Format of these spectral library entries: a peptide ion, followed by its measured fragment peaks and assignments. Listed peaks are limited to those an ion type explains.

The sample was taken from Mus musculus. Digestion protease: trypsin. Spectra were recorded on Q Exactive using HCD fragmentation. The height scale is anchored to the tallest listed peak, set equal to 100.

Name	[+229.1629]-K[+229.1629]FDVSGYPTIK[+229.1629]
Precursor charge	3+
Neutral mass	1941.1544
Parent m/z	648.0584
"Ion m/z","I","Ion"
"120.081","23","immonium F"
"136.075","33","immonium Y"
"171.112","12","internal-PT-CO"
"199.107","9","internal-PT"
"230.170","100","intact tag"
"344.233","11","y(4)++"
"376.275","71","y(1)"
"425.265","91","b(3)++"
"474.798","8","b(4)++"
"489.359","30","y(2)"
"518.315","19","b(5)++"
"537.820","5","b(6)-H2O++"
"546.826","35","b(6)++"
"587.427","5","b(1)"
"590.407","24","y(3)"
"628.357","21","b(7)++"
"687.459","52","y(4)"
"849.523","12","b(3)"
"994.575","5","y(7)"
"1092.643","11","b(6)"
"1227.714","11","a(7)"
"1255.708","8","b(7)"
Probability: 0.99

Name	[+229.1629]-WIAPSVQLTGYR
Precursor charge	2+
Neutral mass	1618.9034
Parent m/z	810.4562
"Ion m/z","I","Ion"
"101.071","5","immonium Q"
"112.087","4","immonium R-NH3"
"136.075","12","immonium Y"
"158.092","7","y(1)-NH3"
"175.119","23","y(1)"
"230.170","100","intact tag"
"266.149","3","internal-PSV-H2O"
"284.159","3","internal-PSV"
"321.155","3","y(2)-NH3"
"378.176","3","y(3)-NH3"
"388.254","18","a(1)"
"395.204","3","y(3)"
"412.218","7","internal-PSVQ"
"416.249","45","b(1)"
"479.223","3","y(4)-NH3"
"496.251","3","y(4)"
"501.339","6","a(2)"
"525.302","3","internal-PSVQL"
"529.332","23","b(2)"
"600.369","20","b(3)"
"609.335","2","y(5)"
"766.444","3","b(5)-H2O"
"784.455","5","b(5)"
"883.522","4","b(6)"
"884.524","4","b(6) M+1"
"1003.527","3","y(9)-NH3"
"1011.585","3","b(7)"
"1020.546","14","y(9)"
"1091.582","13","y(10)"
"1204.667","7","y(11)"
Probability: 0.99

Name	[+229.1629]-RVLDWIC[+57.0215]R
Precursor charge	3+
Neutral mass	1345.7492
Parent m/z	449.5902
"Ion m/z","I","Ion"
"112.087","9","immonium R-NH3"
"133.043","18","immonium C(cam)"
"158.092","11","y(1)-NH3"
"159.091","37","immonium W"
"175.119","30","y(1)"
"193.639","19","b(1)++"
"230.170","78","intact tag"
"299.715","5","b(3)++"
"318.122","20","y(2)-NH3"
"335.150","32","y(2)"
"357.228","100","b(4)++"
"468.313","29","b(2)-NH3"
"506.809","4","b(6)++"
"581.395","7","b(3)-NH3"
"634.312","47","y(4)"
"696.423","19","b(4)-NH3"
"713.448","9","b(4)"
"749.338","13","y(5)"
"899.526","4","b(5)"
Probability: 0.99